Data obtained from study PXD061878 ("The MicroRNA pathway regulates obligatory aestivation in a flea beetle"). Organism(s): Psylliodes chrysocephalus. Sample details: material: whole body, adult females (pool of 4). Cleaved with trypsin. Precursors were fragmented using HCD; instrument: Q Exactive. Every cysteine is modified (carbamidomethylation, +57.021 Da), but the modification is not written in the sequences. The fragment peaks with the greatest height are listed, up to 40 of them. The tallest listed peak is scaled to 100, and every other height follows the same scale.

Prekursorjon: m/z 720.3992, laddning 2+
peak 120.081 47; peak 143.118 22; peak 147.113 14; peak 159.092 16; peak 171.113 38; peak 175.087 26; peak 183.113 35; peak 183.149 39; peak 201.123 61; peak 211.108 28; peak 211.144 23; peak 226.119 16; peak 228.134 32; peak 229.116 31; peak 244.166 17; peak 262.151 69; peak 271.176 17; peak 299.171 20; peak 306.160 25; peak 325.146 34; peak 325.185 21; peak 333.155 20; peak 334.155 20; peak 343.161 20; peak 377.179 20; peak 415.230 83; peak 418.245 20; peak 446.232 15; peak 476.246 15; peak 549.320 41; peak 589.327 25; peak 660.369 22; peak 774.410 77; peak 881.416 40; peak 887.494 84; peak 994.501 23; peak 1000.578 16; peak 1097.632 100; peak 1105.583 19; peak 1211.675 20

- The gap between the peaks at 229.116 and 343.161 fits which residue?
  Observed 114.045, residue mass 114.043, matched to asparagine (N).

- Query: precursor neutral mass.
  1438.784 Da, where the mass equals 2 times (m/z − 1.00728).

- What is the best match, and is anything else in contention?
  {"EVNPILNALVDSR": "almost certain, 99%"}

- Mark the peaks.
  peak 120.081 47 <?>; peak 143.118 22 <?>; peak 147.113 14 <?>; peak 159.092 16 <?>; peak 171.113 38 <?>; peak 175.087 26 <?>; peak 183.113 35 <?>; peak 183.149 39 <int. PI-CO>; peak 201.123 61 <a2>; peak 211.108 28 <b2-H2O>; peak 211.144 23 <int. PI>; peak 226.119 16 <?>; peak 228.134 32 <int. LN>; peak 229.116 31 <b2>; peak 244.166 17 <?>; peak 262.151 69 <y2>; peak 271.176 17 <?>; peak 299.171 20 <int. LNA>; peak 306.160 25 <?>; peak 325.146 34 <b3-H2O>; peak 325.185 21 <int. NPI>; peak 333.155 20 <?>; peak 334.155 20 <?>; peak 343.161 20 <b3>; peak 377.179 20 <y3>; peak 415.230 83 <?>; peak 418.245 20 <?>; peak 446.232 15 <?>; peak 476.246 15 <y4>; peak 549.320 41 <y10^2>; peak 589.327 25 <y5>; peak 660.369 22 <y6>; peak 774.410 77 <y7>; peak 881.416 40 <?>; peak 887.494 84 <y8>; peak 994.501 23 <?>; peak 1000.578 16 <y9>; peak 1097.632 100 <y10>; peak 1105.583 19 <?>; peak 1211.675 20 <y11>

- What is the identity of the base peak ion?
  Ion: y10. m/z: 1097.632. Corresponds to the last 10 residues (PILNALVDSR), charge 1+.

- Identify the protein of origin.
  Amidase domain-containing protein (PSYICH_LOCUS7365, A0A9P0CU73), residues 99 to 111.